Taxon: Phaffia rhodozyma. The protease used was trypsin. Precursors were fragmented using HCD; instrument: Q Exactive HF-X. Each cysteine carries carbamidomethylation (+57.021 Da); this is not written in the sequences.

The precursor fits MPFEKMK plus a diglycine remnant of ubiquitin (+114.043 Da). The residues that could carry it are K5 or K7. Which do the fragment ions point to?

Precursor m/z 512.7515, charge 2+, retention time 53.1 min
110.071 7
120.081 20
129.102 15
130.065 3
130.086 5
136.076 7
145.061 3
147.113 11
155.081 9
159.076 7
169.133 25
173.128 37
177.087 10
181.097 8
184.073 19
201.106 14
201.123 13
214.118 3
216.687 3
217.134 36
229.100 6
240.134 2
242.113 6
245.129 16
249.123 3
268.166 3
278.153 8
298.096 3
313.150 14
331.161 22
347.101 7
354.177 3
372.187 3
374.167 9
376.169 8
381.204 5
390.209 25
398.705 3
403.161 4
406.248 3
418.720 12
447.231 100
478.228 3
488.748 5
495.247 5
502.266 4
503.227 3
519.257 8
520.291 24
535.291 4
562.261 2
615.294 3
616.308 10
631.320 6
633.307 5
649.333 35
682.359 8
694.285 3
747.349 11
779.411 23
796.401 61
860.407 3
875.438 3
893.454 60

The modification is on K5: MPFEK(+114.04)MK. A modification at K5 accounts for y1 at 147.113, y2 at 278.153 and b5 at 747.349, whereas one at K7 does not.

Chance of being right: 99%
Labelled peaks: 147.113 is y1, 278.153 is y2, 520.291 is y3, 649.333 is y4, 796.401 is y5, 398.705 is y5^2, 893.454 is y6, 447.231 is y6^2, 229.100 is b2, 376.169 is b3, 747.349 is b5, 129.102 is y1-H2O, 130.086 is y1-NH3, 631.320 is y4-H2O, 875.438 is y6-H2O, 201.106 is a2, 217.134 is internal PF-CO, 245.129 is internal PF, 354.177 is internal EK(+114.04)-H2O, 372.187 is internal EK(+114.04), 503.227 is internal EK(+114.04)M, 519.257 is internal FEK(+114.04), 616.308 is internal PFEK(+114.04), 120.081 is immonium F